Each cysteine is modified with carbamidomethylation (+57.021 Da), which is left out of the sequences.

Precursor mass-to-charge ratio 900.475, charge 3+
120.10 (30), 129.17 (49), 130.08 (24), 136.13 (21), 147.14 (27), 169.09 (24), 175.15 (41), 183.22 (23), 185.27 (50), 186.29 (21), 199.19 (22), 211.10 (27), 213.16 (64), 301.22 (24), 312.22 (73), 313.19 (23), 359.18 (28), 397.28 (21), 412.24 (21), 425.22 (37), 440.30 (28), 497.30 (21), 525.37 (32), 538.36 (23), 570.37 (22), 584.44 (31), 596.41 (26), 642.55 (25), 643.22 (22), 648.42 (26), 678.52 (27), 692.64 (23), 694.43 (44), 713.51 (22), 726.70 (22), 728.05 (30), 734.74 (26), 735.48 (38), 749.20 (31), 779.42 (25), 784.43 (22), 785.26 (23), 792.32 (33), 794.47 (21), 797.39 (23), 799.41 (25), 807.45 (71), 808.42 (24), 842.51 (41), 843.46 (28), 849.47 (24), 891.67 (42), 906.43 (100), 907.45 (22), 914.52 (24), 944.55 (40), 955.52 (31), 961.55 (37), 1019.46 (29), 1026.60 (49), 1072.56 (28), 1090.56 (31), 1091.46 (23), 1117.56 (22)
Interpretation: not identified

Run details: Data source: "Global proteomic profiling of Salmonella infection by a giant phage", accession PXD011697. organism=Salmonella phage SPN3US. Conditions of this sample: material: cells; medium: M9CA medium with glucose. Enzyme: trypsin. Acquisition was done on Orbitrap Fusion Lumos. Fragment m/z values are accurate only to about 0.5.